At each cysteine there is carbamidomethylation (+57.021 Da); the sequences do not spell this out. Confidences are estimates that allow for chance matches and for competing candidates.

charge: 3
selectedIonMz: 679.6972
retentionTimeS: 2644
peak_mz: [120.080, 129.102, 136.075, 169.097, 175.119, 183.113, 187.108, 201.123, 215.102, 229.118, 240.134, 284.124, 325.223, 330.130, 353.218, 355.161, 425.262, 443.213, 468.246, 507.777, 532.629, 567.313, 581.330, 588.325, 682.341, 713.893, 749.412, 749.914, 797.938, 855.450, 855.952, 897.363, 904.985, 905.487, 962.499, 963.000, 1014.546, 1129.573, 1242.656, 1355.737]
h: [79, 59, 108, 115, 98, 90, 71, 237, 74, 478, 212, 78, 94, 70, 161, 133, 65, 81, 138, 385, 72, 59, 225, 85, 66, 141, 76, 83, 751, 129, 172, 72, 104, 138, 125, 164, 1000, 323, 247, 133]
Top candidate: IDVDPAALLDPSNKFH(ox)LR (0.40) / IDVDPAALLDP(ox)SNKFHLR (0.20) / something unlisted (0.40)
The doubt is over which residue is modified.
Peak identities for the first candidate: y8 at 1014.546, y14^2+ at 797.938, b2 at 229.118, y8^2+ at 507.777, y9 at 1129.573, y10 at 1242.656, a2 at 201.123, int PAALLD at 581.330, int PAA at 240.134, y15^2+ isotope at 855.952, y17^2+ isotope at 963.000, int PAAL at 353.218, y12^2+ at 713.893, y16^2+ isotope at 905.487, int DPAA at 355.161, y11 at 1355.737, y15^2+ at 855.450, y17^2+ at 962.499, int PA at 169.097, y16^2+ at 904.985, y1 at 175.119, y4 at 588.325, y13^2+ isotope at 749.914, b4 at 443.213, F immonium at 120.080, int DPA at 284.124, y13^2+ at 749.412, int DV at 215.102, int DV-CO at 187.108, int DVD at 330.130, b7 at 682.341

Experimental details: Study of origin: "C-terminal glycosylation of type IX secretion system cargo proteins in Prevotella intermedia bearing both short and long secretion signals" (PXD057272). The sample analysed here came from Prevotella intermedia ATCC 25611 = DSM 20706. The sample: strain: ATCC 25611; medium: brain-heart infusion and tryptic soy broth with hemin, vitamin K and cysteine; time: 24 h growth. Proteolytic enzyme: trypsin. Instrument = Orbitrap Fusion Lumos.